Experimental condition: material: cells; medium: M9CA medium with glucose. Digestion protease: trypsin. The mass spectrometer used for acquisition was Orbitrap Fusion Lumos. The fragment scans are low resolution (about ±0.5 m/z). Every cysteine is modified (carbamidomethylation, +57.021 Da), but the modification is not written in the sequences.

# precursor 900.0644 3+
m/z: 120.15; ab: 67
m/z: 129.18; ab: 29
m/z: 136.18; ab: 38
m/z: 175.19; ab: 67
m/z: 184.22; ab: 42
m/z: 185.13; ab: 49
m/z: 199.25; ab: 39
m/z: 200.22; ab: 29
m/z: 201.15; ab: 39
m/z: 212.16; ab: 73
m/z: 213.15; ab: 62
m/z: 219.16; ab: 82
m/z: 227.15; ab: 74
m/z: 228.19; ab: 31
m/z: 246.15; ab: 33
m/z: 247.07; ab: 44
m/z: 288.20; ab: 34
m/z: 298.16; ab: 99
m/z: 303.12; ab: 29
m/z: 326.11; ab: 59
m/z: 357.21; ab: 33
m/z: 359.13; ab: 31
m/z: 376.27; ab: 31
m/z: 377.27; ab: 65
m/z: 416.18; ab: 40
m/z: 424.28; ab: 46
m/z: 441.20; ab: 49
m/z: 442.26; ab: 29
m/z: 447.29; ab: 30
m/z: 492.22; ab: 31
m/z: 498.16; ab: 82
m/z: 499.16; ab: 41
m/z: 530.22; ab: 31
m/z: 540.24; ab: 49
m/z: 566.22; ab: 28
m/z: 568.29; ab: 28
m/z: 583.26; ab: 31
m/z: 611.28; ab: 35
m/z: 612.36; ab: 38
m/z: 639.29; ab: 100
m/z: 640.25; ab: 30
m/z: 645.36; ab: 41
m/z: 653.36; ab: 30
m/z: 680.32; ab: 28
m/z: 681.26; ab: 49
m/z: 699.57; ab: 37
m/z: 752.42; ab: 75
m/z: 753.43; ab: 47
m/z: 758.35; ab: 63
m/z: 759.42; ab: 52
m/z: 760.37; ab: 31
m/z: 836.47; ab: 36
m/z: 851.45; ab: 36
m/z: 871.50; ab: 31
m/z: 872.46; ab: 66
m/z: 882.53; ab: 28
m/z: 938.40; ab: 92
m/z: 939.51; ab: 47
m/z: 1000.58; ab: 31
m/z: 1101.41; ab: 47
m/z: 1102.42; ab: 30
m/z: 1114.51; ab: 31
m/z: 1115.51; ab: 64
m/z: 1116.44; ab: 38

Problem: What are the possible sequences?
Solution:
1. FVEAM[+15.9949]NDDFNTPEAYSVLFDMAR (99%)

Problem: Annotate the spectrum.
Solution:
175.19	y1
246.15	y2
377.27	y3
492.22	y4
639.29	y5
752.42	y6
851.45	y7
376.27	b3
447.29	b4
699.57	b12^2
219.16	a2
566.22	a5
680.32	a6
120.15	Imm-F
136.18	Imm-Y
640.25	y5+i
753.43	y6+i

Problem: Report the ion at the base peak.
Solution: Identity of m/z 639.29: y5 - the last 5 residues (FDMAR), charge 1+.

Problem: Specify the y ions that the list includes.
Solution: y1, y2, y3, y4, y5, y6 and y7.